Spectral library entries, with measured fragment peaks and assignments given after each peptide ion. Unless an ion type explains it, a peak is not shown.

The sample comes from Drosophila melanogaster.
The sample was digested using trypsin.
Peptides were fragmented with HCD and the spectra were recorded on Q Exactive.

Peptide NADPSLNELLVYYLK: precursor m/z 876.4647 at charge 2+
(186.087,100) b2,
(169.061,56) b2-NH3,
(158.092,40) a2,
(586.323,39) y4,
(173.128,31) int(SL-CO),
(301.114,29) b3,
(136.076,29) Imm-Y,
(147.113,28) y1,
(185.092,27) int(PS),
(284.087,24) b3-NH3,
(1154.645,23) y9,
(129.102,22) y1-H2O,
(260.197,22) y2,
(1452.819,21) y12 isotope,
(423.256,21) y3,
(685.393,20) y5,
(1451.819,18) y12,
(357.177,17) int(LNE),
(798.479,17) y6,
(201.123,14) int(SL),
(282.109,13) int(DPS-H2O),
(911.562,13) y7,
(280.165,13) int(PSL-H2O),
(541.260,13) int(PSLNE),
(654.345,13) int(PSLNEL),
(167.081,12) int(PS-H2O),
(157.097,12) int(PS-CO),
(470.261,12) int(LNEL),
(412.219,12) int(PSLN),
(130.086,12) y1-NH3,
(726.413,12) y12^2,
(300.118,10) int(DPS),
(1040.608,9) y8,
(327.133,9) int(YY),
(283.104,9) b3-H2O,
(1354.760,8) y11,
(213.087,7) int(DP),
(1267.733,7) y10,
(298.175,7) int(PSL),
(244.093,7) int(NE)
Estimated probability: 99%

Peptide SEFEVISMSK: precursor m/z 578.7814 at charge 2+
(120.081,100) Imm-F,
(189.087,65) a2,
(217.081,57) b2,
(129.102,55) y1-H2O,
(452.216,38) y4,
(147.113,35) y1,
(664.369,28) y6,
(565.301,24) y5,
(234.144,23) y2,
(940.478,23) y8,
(102.055,21) Imm-E,
(793.410,16) y7,
(130.086,16) y1-NH3,
(365.186,12) y3,
(376.185,12) int(FEV),
(300.191,8) int(VIS),
(282.181,8) int(VIS-H2O)
Estimated probability: 99%

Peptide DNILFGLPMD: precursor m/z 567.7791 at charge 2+
(230.077,100) b2,
(362.138,87) y3,
(229.100,49) int(PM),
(201.106,43) int(PM-CO),
(343.161,41) b3,
(265.085,26) y2,
(104.053,16) Imm-M,
(120.081,16) Imm-F,
(318.181,13) int(LFG),
(315.166,12) a3,
(134.045,12) y1,
(660.332,10) b6,
(213.051,9) b2-NH3,
(261.160,9) int(LF),
(202.082,9) a2,
(643.307,7) b6-NH3,
(212.066,7) b2-H2O,
(456.242,6) b4,
(199.181,6) int(IL-CO),
(344.125,5) y3-H2O,
(227.175,4) int(IL),
(200.139,4) int(NI-CO),
(756.388,4) b7-NH3,
(228.134,4) int(NI),
(211.144,4) int(LP),
(205.097,3) int(FG),
(233.165,3) int(LF-CO)
Estimated probability: 99%

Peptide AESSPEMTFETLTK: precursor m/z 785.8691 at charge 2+
(201.087,100) b2,
(173.092,73) a2,
(1196.587,60) y10,
(598.796,44) y10^2,
(227.102,43) int(PE),
(970.491,42) y8,
(120.081,41) Imm-F,
(839.451,35) y7,
(129.102,33) y1-H2O,
(270.108,33) b3-H2O,
(102.055,28) Imm-E,
(199.107,25) int(PE-CO),
(147.113,24) y1,
(248.161,23) y2,
(462.292,22) y4,
(1099.536,21) y9,
(738.403,21) y6,
(357.139,20) b4-H2O,
(288.118,18) b3,
(591.335,16) y5,
(157.061,16) int(SS-H2O),
(130.086,15) y1-NH3,
(185.092,13) int(SP),
(361.244,12) y3,
(217.081,11) int(ES),
(1370.643,10) y12,
(215.139,10) int(TL),
(199.071,9) int(ES-H2O),
(589.791,9) y10-H2O^2,
(1283.613,8) y11,
(735.299,8) int(PEMTFE),
(147.076,8) int(SS-CO),
(187.144,8) int(TL-CO),
(175.072,8) int(SS),
(157.097,7) int(SP-CO),
(249.123,7) int(TF),
(197.128,7) int(TL-H2O),
(104.053,7) Imm-M
Estimated probability: 99%